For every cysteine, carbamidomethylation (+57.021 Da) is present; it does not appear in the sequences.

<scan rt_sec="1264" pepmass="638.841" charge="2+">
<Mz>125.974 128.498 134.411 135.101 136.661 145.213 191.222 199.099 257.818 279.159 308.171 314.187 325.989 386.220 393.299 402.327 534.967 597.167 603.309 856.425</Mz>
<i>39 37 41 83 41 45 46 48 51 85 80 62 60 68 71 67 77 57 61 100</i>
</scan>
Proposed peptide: VAHISQTAHGQK, low, 60%
Matched peaks: y8 856.425 | b3 308.171

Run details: Protein digestion was performed with trypsin. Source instrument: Orbitrap Fusion.